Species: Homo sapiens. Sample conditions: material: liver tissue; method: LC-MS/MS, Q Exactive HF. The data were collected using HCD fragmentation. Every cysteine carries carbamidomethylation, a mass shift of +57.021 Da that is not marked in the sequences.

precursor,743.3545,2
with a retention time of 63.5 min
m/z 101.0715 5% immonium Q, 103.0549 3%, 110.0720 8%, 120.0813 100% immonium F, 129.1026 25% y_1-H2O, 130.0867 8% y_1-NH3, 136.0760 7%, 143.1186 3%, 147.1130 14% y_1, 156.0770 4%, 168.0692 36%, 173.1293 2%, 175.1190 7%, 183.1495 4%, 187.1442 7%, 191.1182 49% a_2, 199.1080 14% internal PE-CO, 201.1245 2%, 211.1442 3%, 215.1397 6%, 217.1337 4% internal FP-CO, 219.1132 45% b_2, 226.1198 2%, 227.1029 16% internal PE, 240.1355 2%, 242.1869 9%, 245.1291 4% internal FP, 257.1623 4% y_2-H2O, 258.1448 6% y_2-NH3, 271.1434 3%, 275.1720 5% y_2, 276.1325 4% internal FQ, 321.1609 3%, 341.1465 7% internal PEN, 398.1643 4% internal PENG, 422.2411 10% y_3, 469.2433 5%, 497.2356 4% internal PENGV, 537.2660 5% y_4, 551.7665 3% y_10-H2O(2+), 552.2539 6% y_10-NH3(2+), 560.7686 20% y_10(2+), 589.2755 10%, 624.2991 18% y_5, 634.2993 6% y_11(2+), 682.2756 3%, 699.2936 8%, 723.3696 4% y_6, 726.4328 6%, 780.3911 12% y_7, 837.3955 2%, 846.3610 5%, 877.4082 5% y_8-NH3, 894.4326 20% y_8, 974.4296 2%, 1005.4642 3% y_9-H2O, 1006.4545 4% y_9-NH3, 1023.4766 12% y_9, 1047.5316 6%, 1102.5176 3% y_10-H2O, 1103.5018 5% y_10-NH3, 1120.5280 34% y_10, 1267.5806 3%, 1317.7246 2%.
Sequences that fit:
1. AFFPENGVSDFQK | very strong, 99%
Modified residues: none; Monoisotopic mass: 1484.6936 Da; Precursor error: +0.6 ppm; Share of listed intensity explained: 75%; From protein: Threonine synthase-like 1 (THNSL1, Q8IYQ7); Position in protein: 405-417; Species: Homo sapiens; Observed mass: 1484.694 Da; Stretches of unproven order: A1-F2